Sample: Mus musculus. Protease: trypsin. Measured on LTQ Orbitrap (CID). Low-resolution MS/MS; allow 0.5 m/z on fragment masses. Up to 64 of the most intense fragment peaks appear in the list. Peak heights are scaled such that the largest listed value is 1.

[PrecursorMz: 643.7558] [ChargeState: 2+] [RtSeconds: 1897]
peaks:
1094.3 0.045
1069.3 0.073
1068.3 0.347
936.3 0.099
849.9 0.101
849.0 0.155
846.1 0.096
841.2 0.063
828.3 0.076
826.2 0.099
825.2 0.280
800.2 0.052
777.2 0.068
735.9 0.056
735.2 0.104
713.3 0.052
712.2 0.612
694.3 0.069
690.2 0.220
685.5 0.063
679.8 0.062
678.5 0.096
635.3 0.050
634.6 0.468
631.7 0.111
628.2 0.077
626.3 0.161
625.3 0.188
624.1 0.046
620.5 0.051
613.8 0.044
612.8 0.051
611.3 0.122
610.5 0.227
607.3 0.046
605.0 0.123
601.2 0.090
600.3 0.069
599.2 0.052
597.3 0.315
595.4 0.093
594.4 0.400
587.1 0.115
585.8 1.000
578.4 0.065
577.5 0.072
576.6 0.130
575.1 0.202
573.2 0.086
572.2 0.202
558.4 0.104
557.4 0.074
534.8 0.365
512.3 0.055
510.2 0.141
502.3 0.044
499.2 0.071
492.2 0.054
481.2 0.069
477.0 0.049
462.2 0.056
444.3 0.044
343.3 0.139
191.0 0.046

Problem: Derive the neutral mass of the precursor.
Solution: 1285.497 Da, found by subtracting 1.00728 from the m/z and multiplying the difference by 2.

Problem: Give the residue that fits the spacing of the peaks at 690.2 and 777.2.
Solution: Here the gap is 87.0, a match for serine (S) with its residue mass of 87.0.

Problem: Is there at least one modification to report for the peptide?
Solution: Yes, report phosphorylation on S8.

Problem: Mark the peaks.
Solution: y3 +PAR (343.3), y4 +S[Phospho] (510.2), y5 +S (597.3), y6 +D (712.2), y7 +L (825.2), y9 +DQ (1068.3), y9++ (534.8), y10++ +M (600.3), b4 (462.2), b5 +L (575.1), b6 +D (690.2), b7 +S (777.2), y4-H2O (492.2), y5-H3PO4 (499.2), y8-NH3 (936.3), b4-H2O (444.3), b10-H2O (1094.3), a2 (191.0), precursor-H3PO4++ (594.4), precursor-H2O++ (634.6), y6 13C (713.3), y7 13C (826.2), y9 13C (1069.3)

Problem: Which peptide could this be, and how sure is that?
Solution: SMDQLDSS[Phospho]PAR
Posterior probability: 0.98